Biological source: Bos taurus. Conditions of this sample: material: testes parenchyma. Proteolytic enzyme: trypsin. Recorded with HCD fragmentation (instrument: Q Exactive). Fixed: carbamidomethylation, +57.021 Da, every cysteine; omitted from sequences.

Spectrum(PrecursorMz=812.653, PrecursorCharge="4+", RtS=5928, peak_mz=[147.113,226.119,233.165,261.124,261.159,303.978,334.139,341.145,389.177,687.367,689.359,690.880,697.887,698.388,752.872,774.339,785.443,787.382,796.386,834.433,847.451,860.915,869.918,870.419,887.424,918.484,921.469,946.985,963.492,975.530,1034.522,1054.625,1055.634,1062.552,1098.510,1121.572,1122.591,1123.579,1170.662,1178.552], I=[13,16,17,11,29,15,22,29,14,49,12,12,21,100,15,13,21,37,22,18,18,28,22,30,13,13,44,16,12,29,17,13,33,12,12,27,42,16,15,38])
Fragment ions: 687.367 y6, 921.469 y8, 787.382 b13-H2O++, 870.419 b14++ isotope, 261.159 y2, 860.915 b14-H2O++, 1121.572 y10, 796.386 b13++, 869.918 b14++, 834.433 y7, 752.872 b12++, 147.113 y1, 1098.510 b18-H2O++
ID: FNVLHWHIVDDQSFPYQSISFPELSNK
Est. probability: 90%
Alternative assignments: none found
Intensity explained: 37%; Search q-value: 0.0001; Stretches of unproven order: F1-Q12, P15-Q17, S18-I19, P22-S25